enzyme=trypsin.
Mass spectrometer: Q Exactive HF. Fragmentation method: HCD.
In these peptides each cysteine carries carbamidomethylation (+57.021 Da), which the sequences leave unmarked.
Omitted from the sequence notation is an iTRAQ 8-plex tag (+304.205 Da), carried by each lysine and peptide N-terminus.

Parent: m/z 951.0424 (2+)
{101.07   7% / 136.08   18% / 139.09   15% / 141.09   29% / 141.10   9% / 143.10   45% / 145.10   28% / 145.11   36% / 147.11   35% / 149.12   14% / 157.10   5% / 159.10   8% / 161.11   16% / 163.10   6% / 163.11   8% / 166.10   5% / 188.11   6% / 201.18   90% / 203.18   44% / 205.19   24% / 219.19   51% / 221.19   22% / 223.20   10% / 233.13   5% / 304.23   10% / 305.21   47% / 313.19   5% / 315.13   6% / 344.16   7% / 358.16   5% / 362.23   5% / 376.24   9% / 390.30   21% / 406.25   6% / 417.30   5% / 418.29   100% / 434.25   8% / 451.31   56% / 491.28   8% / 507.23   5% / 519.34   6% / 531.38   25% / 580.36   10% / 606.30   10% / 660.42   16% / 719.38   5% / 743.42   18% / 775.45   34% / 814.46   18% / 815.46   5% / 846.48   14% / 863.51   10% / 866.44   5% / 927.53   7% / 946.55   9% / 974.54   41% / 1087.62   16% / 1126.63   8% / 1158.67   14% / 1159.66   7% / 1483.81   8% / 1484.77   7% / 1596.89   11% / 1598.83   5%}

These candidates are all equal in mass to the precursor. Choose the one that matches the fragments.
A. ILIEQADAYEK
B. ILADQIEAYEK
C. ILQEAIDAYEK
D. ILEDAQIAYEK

ILEDAQIAYEK, listed as D.

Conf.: 0.99
Fragment assignments: 451.31 = y(1), 580.36 = y(2), 743.42 = y(3), 814.46 = y(4), 927.53 = y(5), 1126.63 = y(7), 418.29 = b(1), 531.38 = b(2), 660.42 = b(3), 775.45 = b(4), 846.48 = b(5), 974.54 = b(6), 1087.62 = b(7), 1158.67 = b(8), 390.30 = a(1), 946.55 = a(6), 313.19 = int. AQI, 315.13 = int. DAQ, 358.16 = int. LED, 101.07 = immonium Q, 136.08 = immonium Y, 305.21 = whole tag